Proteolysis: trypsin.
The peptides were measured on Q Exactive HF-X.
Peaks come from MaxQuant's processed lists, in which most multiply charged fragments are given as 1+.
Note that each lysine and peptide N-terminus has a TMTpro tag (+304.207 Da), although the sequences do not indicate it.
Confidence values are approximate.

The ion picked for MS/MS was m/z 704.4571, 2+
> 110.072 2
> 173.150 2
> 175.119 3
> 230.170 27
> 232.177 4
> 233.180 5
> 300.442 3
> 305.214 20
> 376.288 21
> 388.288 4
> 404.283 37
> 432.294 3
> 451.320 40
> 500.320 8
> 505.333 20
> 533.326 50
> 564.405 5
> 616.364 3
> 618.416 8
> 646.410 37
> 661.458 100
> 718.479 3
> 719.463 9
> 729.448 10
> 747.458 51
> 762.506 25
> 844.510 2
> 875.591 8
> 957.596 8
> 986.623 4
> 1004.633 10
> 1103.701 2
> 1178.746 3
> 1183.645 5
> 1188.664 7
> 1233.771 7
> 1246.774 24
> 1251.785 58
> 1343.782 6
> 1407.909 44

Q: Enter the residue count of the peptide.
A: It contains 7 residues.

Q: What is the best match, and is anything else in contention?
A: VELTPLK
Probability: 0.99

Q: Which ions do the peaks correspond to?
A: 661.46 y3 | 747.46 b4 | 533.33 b2 | 1407.91 prec | 451.32 y1 | 646.41 b3 | 404.28 b1 | 762.51 y4 | 376.29 a1 | 305.21 tag ion | 505.33 a2 | 1004.63 y6 | 729.45 b4-H2O | 719.46 a4 | 618.42 a3 | 875.59 y5 | 957.60 b6 | 564.41 y2 | 986.62 y6-H2O | 844.51 b5

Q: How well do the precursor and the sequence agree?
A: From the calculated m/z, 704.4570, an error of +0.2 ppm follows.

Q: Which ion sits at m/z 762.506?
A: The ion y4 gives the peak at m/z 762.506; it corresponds to the last 4 residues (TPLK), charge 1+.